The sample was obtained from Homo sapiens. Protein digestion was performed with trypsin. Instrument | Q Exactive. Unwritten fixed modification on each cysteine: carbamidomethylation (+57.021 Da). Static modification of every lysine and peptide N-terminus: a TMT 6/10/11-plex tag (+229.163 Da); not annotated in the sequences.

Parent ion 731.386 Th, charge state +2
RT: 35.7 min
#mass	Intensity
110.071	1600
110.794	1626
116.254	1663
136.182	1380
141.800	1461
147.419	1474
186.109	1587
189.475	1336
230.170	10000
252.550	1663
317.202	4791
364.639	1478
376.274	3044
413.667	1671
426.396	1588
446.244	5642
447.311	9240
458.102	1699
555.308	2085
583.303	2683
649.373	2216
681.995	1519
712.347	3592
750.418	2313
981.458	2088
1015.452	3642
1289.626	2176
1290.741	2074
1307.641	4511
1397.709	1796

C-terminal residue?
K (lysine).

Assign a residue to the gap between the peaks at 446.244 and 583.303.
Delta = 137.059; match: histidine (H) (residue mass 137.059).

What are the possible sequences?
SEHETSDAK, 99%

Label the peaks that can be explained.
immonium H: 110.071
whole tag: 230.170
b1: 317.202
y1: 376.274
b2: 446.244
y2: 447.311
a3: 555.308
b3: 583.303
y4: 649.373
b4: 712.347
y5: 750.418
b7: 1015.452

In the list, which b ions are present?
b1, b2, b3, b4 and b7.

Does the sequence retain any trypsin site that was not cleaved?
No missed cleavages.

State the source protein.
Ubiquitin carboxyl-terminal hydrolase 8 (USP8, P40818), residues 557 to 565.